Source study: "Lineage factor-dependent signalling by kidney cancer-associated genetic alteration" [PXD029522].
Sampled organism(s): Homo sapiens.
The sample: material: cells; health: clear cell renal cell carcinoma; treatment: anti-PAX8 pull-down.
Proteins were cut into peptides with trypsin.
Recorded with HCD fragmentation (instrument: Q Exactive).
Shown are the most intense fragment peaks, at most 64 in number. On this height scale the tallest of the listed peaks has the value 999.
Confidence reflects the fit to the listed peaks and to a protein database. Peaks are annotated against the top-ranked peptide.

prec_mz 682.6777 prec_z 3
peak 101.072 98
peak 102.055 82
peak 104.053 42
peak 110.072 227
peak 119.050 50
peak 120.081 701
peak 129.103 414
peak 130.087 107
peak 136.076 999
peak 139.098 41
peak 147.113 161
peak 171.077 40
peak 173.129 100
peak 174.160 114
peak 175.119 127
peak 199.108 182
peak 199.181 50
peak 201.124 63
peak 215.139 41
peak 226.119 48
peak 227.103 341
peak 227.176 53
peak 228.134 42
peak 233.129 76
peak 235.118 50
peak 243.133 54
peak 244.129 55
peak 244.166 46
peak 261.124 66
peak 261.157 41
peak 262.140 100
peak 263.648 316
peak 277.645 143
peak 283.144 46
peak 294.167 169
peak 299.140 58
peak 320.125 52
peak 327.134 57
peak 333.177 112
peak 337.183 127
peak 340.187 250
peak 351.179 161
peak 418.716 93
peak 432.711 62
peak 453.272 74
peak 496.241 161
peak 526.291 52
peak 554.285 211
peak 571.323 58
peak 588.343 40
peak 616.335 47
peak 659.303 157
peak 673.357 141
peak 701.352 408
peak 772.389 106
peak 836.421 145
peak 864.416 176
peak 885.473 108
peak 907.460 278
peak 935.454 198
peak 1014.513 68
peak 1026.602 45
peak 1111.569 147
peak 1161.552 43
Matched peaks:
immonium Y	136.076
immonium F	120.081
y1-H2O	129.103
b5	701.352
int PE	227.103
a7	907.460
int PEL	340.187
immonium H	110.072
b4	554.285
b7	935.454
int PE-CO	199.108
b6	864.416
b2	294.167
y4	496.241
y1	147.113
b5++	351.179
y5	659.303
y9	1111.569
a6	836.421
b4++	277.645
a5	673.357
y3	333.177
y7	885.473
y1-NH3	130.087
y6	772.389
y2	262.140
immonium E	102.055
int PY-CO	233.129
int PELL	453.272
y8	1014.513
int PY	261.124
b6++	432.711
int YY-CO	299.140
int YY	327.134
y2-H2O	244.129
int EL	243.133
int LL	227.176
a4	526.291
int HP	235.118
int LL-CO	199.181
int PELLY	616.335
b9	1161.552
int EL-CO	215.139
Assignment: RHPYFYAPELLYYAN(+0.98)K
Conf.: good
Runners-up: n/a
Modified residues: deamidation on N15; Chemical formula: C100H136N22O25; Calculated mass: 2045.0047 Da; Precursor mass error: +3.2 ppm; Share of listed intensity explained: 82%; Bonds covered: 13 of 15; From protein: Albumin (ALB, P02769); Taxon: Bos taurus; Neutral mass: 2045.011 Da